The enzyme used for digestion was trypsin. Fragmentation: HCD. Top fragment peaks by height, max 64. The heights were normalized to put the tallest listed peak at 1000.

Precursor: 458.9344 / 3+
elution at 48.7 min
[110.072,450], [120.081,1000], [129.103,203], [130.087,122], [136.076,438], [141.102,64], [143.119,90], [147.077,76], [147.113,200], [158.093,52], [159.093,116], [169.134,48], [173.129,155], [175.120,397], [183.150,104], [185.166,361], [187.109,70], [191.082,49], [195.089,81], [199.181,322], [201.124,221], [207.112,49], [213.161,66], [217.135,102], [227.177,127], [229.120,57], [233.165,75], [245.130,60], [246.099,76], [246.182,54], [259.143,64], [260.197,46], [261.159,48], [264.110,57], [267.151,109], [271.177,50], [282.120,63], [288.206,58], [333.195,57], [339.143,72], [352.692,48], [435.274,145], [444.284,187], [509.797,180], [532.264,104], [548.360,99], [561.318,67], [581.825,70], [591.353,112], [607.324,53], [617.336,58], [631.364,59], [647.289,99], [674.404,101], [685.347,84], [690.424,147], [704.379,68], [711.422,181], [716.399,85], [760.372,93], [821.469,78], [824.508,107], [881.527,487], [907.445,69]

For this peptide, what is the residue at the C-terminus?
The residue is arginine (R).

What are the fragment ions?
H immonium at 110.072, F immonium at 120.081, Y immonium at 136.076, y1-17 at 158.093, y1 at 175.120, a2 at 185.166, HG internal at 195.089, b2 at 213.161, LF-28 internal at 233.165, LF internal at 261.159, GSH-18 internal at 264.110, b6-18(2+) at 267.151, y2-17 at 271.177, GSH internal at 282.120, y2 at 288.206, GSHG internal at 339.143, y3 at 435.274, y8(2+) at 509.797, y4 at 548.360, y10(2+) at 581.825, y11(2+) at 631.364, y5 at 711.422, y6 at 824.508, y7 at 881.527

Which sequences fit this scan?
#1 LVGSHGLYLFLR, secure, 99%

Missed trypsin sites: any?
Zero missed sites.

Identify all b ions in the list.
b2.